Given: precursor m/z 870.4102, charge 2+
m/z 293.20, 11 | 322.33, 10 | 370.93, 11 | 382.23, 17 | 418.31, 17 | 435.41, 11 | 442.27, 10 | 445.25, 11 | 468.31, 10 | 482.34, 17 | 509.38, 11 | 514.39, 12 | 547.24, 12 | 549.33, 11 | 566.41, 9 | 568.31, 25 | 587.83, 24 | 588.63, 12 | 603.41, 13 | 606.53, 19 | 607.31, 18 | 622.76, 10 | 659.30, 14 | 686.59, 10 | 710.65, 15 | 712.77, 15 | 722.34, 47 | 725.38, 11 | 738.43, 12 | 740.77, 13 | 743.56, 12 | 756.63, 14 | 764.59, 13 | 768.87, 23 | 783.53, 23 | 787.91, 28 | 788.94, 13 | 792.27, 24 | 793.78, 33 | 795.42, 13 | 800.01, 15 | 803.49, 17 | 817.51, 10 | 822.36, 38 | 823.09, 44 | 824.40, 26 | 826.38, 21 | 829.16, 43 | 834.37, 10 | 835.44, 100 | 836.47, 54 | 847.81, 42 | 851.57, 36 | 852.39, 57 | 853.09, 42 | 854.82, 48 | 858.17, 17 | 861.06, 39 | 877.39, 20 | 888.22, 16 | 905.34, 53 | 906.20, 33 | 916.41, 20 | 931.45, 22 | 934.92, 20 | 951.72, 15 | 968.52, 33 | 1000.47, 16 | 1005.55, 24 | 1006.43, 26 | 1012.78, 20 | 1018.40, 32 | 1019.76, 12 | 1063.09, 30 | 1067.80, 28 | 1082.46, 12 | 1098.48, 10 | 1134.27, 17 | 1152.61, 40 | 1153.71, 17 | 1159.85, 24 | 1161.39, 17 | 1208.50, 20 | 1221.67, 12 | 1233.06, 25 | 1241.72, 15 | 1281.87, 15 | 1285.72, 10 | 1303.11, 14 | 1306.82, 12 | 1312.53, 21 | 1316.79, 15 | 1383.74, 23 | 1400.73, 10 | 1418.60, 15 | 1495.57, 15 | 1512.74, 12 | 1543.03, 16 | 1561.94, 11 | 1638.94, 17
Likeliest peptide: DIDDEFGIIDGDIFR
How sure: confident, 99%
Mods: none | Precursor error: +0.5 ppm | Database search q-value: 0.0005 | Residues the ladder does not order: D1-E5, G11-D12, F14-R15
Peak labels: 418.31: y7^2+ or y3-NH3; 435.41: y3; 607.31: y5; 722.34: y6; 792.27: b7; 835.44: y7; 836.47: y7 M+1; 861.06: prec-H2O^2+; 877.39: a8; 905.34: b8; 906.20: b8 M+1; 931.45: y8-NH3; 1000.47: b9-H2O; 1005.55: y9; 1018.40: b9; 1152.61: y10; 1153.71: y10 M+1; 1418.60: b13

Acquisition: Species in the dataset: Bathymodiolus thermophilus and Bathymodiolus azoricus. Experimental condition: material: gill tissue. Protease for the digest: trypsin. Expect fragment mass errors of up to 0.5 m/z.